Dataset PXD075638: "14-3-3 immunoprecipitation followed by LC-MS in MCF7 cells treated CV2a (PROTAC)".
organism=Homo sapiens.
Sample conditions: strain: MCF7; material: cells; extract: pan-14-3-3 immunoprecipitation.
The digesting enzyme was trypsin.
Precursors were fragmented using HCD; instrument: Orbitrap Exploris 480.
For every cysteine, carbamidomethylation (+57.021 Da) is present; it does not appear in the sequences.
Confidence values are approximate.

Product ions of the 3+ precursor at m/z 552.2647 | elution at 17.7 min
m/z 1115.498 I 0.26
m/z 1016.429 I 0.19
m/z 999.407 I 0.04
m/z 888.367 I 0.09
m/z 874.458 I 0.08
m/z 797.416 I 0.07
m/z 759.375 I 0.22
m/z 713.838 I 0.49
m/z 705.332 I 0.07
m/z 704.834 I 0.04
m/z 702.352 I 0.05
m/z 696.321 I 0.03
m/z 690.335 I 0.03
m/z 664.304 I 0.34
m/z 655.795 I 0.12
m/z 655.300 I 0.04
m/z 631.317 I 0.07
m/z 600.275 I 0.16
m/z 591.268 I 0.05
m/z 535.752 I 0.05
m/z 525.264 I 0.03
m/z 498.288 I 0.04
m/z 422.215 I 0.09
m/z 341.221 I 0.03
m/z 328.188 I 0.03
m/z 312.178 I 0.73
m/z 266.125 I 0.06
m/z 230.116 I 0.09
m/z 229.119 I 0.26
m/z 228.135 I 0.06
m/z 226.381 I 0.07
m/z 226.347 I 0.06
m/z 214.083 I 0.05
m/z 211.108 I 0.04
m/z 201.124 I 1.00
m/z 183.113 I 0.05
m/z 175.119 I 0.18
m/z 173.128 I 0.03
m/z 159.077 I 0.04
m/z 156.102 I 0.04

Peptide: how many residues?
13 residues in total.

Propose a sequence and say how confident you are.
DIVQETQREEDHR
P(correct): 99%

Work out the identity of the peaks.
y(1) 175.119, a(2) 201.124, b(2)-H2O 211.108, int(VQ) 228.135, b(2) 229.119, int(TQ) 230.116, y(2) 312.178, b(3) 328.188, int(IVQ) 341.221, y(8)++ 535.752, y(9)-H2O++ 591.268, y(9)++ 600.275, y(10)-H2O++ 655.300, y(10)-NH3++ 655.795, y(10)++ 664.304, y(11)-H2O++ 704.834, y(11)-H2O++ 13C 705.332, y(11)++ 713.838